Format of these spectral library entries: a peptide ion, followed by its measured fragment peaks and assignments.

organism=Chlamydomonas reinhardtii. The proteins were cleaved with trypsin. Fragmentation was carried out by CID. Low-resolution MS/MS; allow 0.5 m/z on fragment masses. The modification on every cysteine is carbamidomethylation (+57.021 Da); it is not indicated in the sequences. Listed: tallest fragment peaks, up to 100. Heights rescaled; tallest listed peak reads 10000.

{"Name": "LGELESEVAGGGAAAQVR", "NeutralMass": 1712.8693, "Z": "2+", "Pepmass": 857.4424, "MZ": [300.21, 402.27, 411.27, 413.25, 429.24, 473.35, 529.33, 542.36, 544.38, 545.33, 565.30, 569.33, 597.31, 611.30, 612.30, 615.39, 629.32, 672.42, 673.41, 707.79, 710.49, 726.36, 728.37, 729.43, 730.46, 740.41, 741.49, 742.41, 743.25, 744.38, 758.37, 759.39, 781.56, 786.45, 787.40, 788.48, 791.59, 797.50, 799.57, 811.54, 812.42, 813.33, 815.36, 816.41, 821.46, 822.39, 823.30, 824.35, 825.45, 826.55, 827.48, 829.45, 830.47, 835.22, 836.13, 837.35, 838.54, 839.45, 840.42, 841.61, 842.80, 844.21, 845.31, 847.78, 848.52, 910.44, 911.37, 928.50, 929.50, 956.56, 957.47, 967.53, 985.48, 986.51, 1024.57, 1042.56, 1043.56, 1085.59, 1086.59, 1099.56, 1142.68, 1143.62, 1144.65, 1148.58, 1152.56, 1170.53, 1171.53, 1172.62, 1173.60, 1223.61, 1241.61, 1242.62, 1301.67, 1302.69, 1312.67, 1313.62, 1440.70, 1441.68, 1539.76, 1540.72], "h": [415, 1077, 380, 363, 336, 2078, 334, 577, 2258, 486, 344, 359, 378, 455, 352, 1214, 564, 2147, 382, 449, 385, 699, 471, 3296, 1041, 803, 435, 354, 459, 619, 1521, 443, 393, 10000, 2686, 403, 359, 516, 569, 402, 640, 632, 749, 345, 646, 558, 384, 782, 552, 441, 366, 1113, 487, 784, 339, 576, 937, 4395, 1892, 411, 373, 392, 343, 764, 1350, 1282, 514, 3062, 1136, 3384, 1254, 442, 1270, 626, 429, 959, 413, 1342, 492, 760, 433, 758, 449, 476, 431, 1663, 930, 3154, 1295, 519, 1783, 813, 1179, 549, 1250, 727, 959, 441, 1092, 675], "annotation": ["b3", "y3", "", "b4", "y10(2+)", "y4", "", "b5", "y5", "y5 M+1", "", "", "y6-18", "b6-18", "", "y6", "b6", "y7", "y7 M+1", "", "", "", "", "y8", "y8 M+1", "b7-18", "b7-18 M+1", "", "", "", "b7", "b7 M+1", "", "y9", "y9 M+1", "", "", "", "", "", "", "", "", "", "", "", "", "", "", "", "", "a8", "", "", "", "", "", "b8-18", "", "", "", "", "", "", "p-18(2+)", "b9-18", "b9-18 M+1", "b9", "b9 M+1", "y11", "y11 M+1", "b10-18", "b10", "b10 M+1", "b11-18", "b11", "b11 M+1", "y12", "y12 M+1", "b12", "", "", "", "", "b13-18", "b13", "b13 M+1", "y13", "y13 M+1", "b14-18", "b14", "b14 M+1", "y14", "y14 M+1", "b15", "b15 M+1", "b16", "b16 M+1", "b17", "b17 M+1"]}
Probability correct: 0.95

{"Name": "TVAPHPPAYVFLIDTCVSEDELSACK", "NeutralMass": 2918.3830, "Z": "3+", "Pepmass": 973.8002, "MZ": [307.25, 378.24, 465.31, 466.30, 578.36, 638.46, 647.62, 695.03, 704.15, 707.42, 748.52, 762.26, 803.28, 804.72, 812.17, 822.47, 823.43, 833.49, 834.48, 835.63, 877.84, 883.28, 885.28, 887.25, 892.26, 893.06, 895.99, 896.63, 916.19, 919.71, 927.72, 929.54, 932.83, 933.64, 934.55, 941.79, 942.69, 951.47, 952.49, 954.63, 955.78, 956.63, 962.19, 1020.53, 1031.83, 1033.64, 1038.55, 1039.50, 1040.48, 1041.09, 1049.82, 1050.62, 1093.63, 1106.99, 1107.75, 1119.65, 1128.48, 1135.82, 1136.59, 1137.60, 1138.61, 1162.81, 1171.89, 1172.77, 1180.69, 1181.69, 1206.72, 1207.78, 1210.35, 1219.43, 1220.26, 1221.22, 1228.46, 1229.24, 1250.76, 1253.52, 1254.32, 1262.96, 1263.76, 1272.01, 1272.79, 1293.76, 1294.79, 1297.82, 1298.80, 1307.45, 1308.22, 1321.67, 1378.39, 1387.52, 1388.26, 1398.63, 1399.68, 1406.81, 1407.79, 1495.63, 1496.66, 1513.64, 1514.63, 1521.78], "h": [482, 952, 3306, 498, 966, 776, 886, 639, 690, 811, 575, 864, 795, 626, 1793, 2505, 844, 775, 441, 552, 431, 1498, 887, 912, 1974, 472, 670, 804, 553, 443, 493, 887, 3257, 788, 571, 5557, 1049, 2260, 1016, 563, 1345, 889, 615, 872, 422, 1002, 9409, 3291, 1194, 710, 1886, 486, 466, 803, 1093, 599, 408, 511, 581, 3225, 1262, 1048, 2491, 706, 912, 450, 603, 475, 466, 3713, 952, 489, 10000, 2842, 490, 417, 564, 1750, 576, 4729, 1189, 1267, 876, 2935, 2798, 3386, 1351, 545, 1304, 3599, 1622, 960, 551, 1423, 800, 1116, 472, 1727, 937, 462], "annotation": ["y2", "y3", "y4", "y4 M+1", "y5", "", "b12(2+)", "b13-18(2+)", "b13(2+)", "y6", "y13-18(2+)", "", "", "", "b15(2+)", "y7", "y7 M+1", "", "", "", "", "", "", "", "b16(2+)", "", "", "", "", "", "", "", "b17-18(2+)", "", "", "b17(2+)", "", "y8", "y8 M+1", "", "", "", "", "y9-18", "", "b10", "y9", "y9 M+1", "", "", "b19(2+)", "", "", "b20(2+)", "", "y10-18", "", "", "", "y10", "y10 M+1", "", "b21(2+)", "", "b11", "b11 M+1", "", "", "", "b22-18(2+)", "", "", "b22(2+)", "", "", "", "", "", "", "b23(2+)", "", "b12", "b12 M+1", "", "", "b24(2+)", "", "", "b25-18(2+)", "b25(2+)", "", "y12", "y12 M+1", "b13", "b13 M+1", "", "", "y13", "y13 M+1", "b14"]}
Probability correct: 0.99

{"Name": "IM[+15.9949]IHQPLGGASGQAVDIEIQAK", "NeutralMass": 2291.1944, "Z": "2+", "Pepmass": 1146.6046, "MZ": [575.28, 612.46, 621.14, 639.28, 642.29, 685.94, 692.32, 715.60, 743.09, 762.30, 779.22, 786.61, 807.31, 818.46, 833.47, 836.21, 855.46, 860.81, 873.51, 874.53, 904.43, 905.45, 909.58, 914.43, 922.20, 923.17, 930.56, 931.62, 932.54, 944.65, 945.54, 971.64, 973.46, 1002.77, 1003.59, 1004.50, 1016.63, 1032.27, 1045.62, 1046.59, 1050.74, 1051.70, 1060.22, 1061.13, 1065.54, 1073.64, 1082.70, 1084.90, 1090.63, 1091.80, 1097.43, 1101.64, 1102.59, 1106.17, 1114.77, 1115.95, 1118.74, 1124.46, 1127.67, 1128.63, 1129.75, 1134.16, 1172.04, 1223.80, 1228.62, 1230.66, 1241.71, 1242.71, 1243.71, 1244.60, 1246.64, 1247.69, 1258.75, 1314.01, 1320.74, 1328.76, 1329.77, 1347.39, 1369.77, 1370.73, 1371.82, 1374.47, 1386.82, 1419.66, 1443.76, 1476.87, 1484.78, 1485.78, 1486.90, 1591.79, 1625.92, 1626.92, 1633.69, 1635.84, 1653.89, 1654.91, 1670.90, 1672.00, 1704.90, 1834.17], "h": [320, 215, 469, 253, 300, 448, 212, 313, 416, 318, 331, 348, 459, 249, 408, 305, 241, 215, 873, 282, 529, 226, 280, 276, 918, 216, 573, 2727, 1616, 1740, 1642, 213, 290, 989, 249, 219, 334, 368, 1564, 655, 218, 381, 2101, 501, 223, 242, 276, 247, 230, 244, 369, 271, 623, 621, 2700, 277, 228, 267, 648, 2040, 517, 340, 223, 271, 208, 234, 10000, 5122, 1181, 304, 495, 234, 294, 225, 338, 307, 242, 278, 2295, 2194, 582, 218, 528, 316, 410, 293, 1746, 881, 282, 350, 471, 331, 274, 447, 2106, 938, 518, 419, 273, 376], "annotation": ["", "", "", "b5", "", "", "", "", "", "", "", "", "", "", "", "", "", "", "", "", "", "", "", "", "", "", "", "", "", "", "", "", "", "", "", "", "", "", "", "", "", "", "", "", "", "", "", "", "", "", "", "", "", "", "y10", "y10 M+1", "", "", "", "", "", "", "", "", "", "", "y12-17", "y12-17 M+1", "", "", "", "", "y12", "", "", "", "", "", "y14-17", "y14-17 M+1", "", "", "y14", "", "y15", "b15", "", "", "", "b16", "", "", "", "y17-18", "y17", "y17 M+1", "", "", "b17", ""]}
Probability correct: 0.98